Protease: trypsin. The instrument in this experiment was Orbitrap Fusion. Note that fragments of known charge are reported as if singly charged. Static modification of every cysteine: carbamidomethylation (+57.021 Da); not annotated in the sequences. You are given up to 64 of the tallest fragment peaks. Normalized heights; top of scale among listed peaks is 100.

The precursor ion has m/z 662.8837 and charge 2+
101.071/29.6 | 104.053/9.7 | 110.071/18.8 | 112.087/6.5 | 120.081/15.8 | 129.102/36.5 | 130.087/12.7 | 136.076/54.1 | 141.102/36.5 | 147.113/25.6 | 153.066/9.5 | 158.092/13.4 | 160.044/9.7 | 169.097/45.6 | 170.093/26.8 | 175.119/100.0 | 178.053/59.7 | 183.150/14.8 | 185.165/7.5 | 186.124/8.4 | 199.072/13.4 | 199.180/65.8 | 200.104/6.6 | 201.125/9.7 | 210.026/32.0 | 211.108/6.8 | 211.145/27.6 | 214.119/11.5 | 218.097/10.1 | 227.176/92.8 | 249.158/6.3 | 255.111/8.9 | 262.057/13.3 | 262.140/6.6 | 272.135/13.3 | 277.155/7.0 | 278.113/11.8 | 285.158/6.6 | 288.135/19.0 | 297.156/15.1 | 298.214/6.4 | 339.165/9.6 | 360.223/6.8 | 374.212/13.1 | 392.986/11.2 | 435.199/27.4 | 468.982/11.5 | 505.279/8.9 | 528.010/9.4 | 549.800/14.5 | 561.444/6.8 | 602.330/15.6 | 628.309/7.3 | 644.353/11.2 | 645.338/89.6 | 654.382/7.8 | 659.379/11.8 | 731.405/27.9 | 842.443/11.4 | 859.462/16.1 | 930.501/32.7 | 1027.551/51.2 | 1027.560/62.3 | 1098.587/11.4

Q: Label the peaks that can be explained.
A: 147.113 [y(1)], 360.223 [y(3)], 731.405 [y(7)], 859.462 [y(8)], 930.501 [y(9)], 1027.551 [y(10)], 1098.587 [y(11)], 549.800 [y(11)^2], 227.176 [b(2)], 298.214 [b(3)], 129.102 [y(1)-H2O], 130.087 [y(1)-NH3], 842.443 [y(8)-NH3], 505.279 [y(10)-H2O^2], 199.180 [a(2)], 297.156 [internal PAQ], 101.071 [Q immonium]

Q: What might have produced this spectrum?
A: LLAPAQGNSLNVK
P(correct): 0.99
Close rivals: none found

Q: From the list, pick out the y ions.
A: y1, y3, y7, y8, y9, y10 and y11.

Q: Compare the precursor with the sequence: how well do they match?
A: m/z (calc) = 662.8828; error = +1.4 ppm.